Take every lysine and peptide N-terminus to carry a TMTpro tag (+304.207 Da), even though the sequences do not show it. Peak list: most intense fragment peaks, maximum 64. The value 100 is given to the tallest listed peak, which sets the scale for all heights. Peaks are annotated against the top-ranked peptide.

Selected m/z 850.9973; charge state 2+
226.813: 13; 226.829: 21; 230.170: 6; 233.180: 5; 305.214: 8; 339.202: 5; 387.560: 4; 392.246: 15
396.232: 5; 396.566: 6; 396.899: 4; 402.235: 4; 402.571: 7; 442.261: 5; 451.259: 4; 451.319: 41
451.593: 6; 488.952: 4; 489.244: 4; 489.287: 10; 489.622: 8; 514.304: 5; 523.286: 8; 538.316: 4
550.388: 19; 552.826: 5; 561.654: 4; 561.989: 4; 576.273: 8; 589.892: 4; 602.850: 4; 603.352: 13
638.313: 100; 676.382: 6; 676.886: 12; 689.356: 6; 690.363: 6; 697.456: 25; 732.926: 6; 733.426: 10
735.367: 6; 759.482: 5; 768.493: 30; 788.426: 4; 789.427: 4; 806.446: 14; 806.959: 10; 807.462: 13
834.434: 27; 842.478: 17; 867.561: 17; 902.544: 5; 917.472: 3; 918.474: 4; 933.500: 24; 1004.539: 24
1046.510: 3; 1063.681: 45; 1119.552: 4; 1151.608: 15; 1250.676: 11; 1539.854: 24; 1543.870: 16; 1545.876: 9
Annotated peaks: tag ion = 305.21, b1 = 392.25, y1 = 451.32, internal PVVAF = 514.30, b2 = 523.29, y2 = 550.39, b3 = 638.31, y3 = 697.46, b4 = 735.37, y4 = 768.49, b5 = 834.43, prec-NH3^2 = 842.48, y5 = 867.56, b6 = 933.50, b7 = 1004.54, y7 = 1063.68, b8 = 1151.61, b9 = 1250.68
Best hit: SMDPVVAFVK
Chance of being right: 0.99
Also possible: none found
Formula: C66[13C]14H131N13[15N]4O20S
Calculated mass: 1699.9828 Da
Share of listed intensity explained: 57%
Protein's organism: Bdellovibrio bacteriovorus
Order taken from the database: none
Looks chimeric with: DKNHTFLFAPLQGTTAEEVLSAQDR, 4+, precursor 849.96. Ions: y4 = 489.24, y5 = 576.27, y6 = 689.36, y7 = 788.43, y8 = 917.47, y9 = 1046.51

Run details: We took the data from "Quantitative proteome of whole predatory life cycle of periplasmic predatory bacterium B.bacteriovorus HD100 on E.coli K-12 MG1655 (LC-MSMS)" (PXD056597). Species of origin: Bdellovibrio bacteriovorus HD100. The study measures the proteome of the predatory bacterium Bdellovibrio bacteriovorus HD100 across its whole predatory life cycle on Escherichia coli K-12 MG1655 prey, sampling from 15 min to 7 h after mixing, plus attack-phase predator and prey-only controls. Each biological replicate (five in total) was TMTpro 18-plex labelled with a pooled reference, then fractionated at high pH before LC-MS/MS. Sample conditions: strain: HD100 and K-12 MG1655; material: cell pellet; genotype: wild type; medium: Ca/HEPES buffer. The digest was prepared with trypsin. Note that the instrument was Orbitrap Fusion Lumos.